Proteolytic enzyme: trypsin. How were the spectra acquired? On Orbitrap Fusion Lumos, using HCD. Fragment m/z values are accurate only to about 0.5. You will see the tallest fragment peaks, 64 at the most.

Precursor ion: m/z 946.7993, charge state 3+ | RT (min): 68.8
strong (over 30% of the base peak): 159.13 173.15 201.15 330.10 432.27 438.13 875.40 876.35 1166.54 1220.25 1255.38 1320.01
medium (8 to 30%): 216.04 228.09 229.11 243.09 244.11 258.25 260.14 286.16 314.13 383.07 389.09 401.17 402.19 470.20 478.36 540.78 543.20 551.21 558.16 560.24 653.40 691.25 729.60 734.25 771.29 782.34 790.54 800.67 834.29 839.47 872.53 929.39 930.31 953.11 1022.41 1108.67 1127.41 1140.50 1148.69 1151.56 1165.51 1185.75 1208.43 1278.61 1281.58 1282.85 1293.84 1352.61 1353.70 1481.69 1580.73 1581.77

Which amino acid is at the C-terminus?
The residue is lysine (K).

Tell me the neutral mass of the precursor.
Taking the proton mass 1.00728 off the m/z and then multiplying by 3 gives 2837.376 Da.

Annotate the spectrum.
- 260.14: y2 +LK
- 432.27: y4 +GD
- 560.24: y5 +Q
- 691.25: y6 +M
- 875.40: y8 +PS
- 438.13: y8(2+)
- 1022.41: y9 +F
- 1166.54: y11 +GS
- 1281.58: y12 +D
- 1352.61: y13 +A
- 1481.69: y14 +E
- 1580.73: y15 +V
- 1255.38: y24(2+)
- 1320.01: y25(2+) +E
- 201.15: b2 +SI
- 330.10: b3 +E
- 401.17: b4 +A
- 1140.50: b22(2+)
- 243.09: y2-NH3
- 543.20: y5-NH3
- 470.20: b5-H2O
- 173.15: a2
- 876.35: y8 iso1
- 1353.70: y13 iso1
- 1581.77: y15 iso1

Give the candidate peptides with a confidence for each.
SIEASVDVSELKVEADGSFPSMQGDLK 0.99

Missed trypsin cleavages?
Total missed: 1 (after K12).

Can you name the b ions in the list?
b2, b3, b4 and b22.

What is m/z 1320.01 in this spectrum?
The m/z 1320.01 peak is y25(2+), meaning the last 25 residues (EASVDVSELKVEADGSFPSMQGDLK), charge 2+.

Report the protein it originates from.
Protein AHNAK2 (AHNAK2, Q8IVF2), residues 2831 to 2857.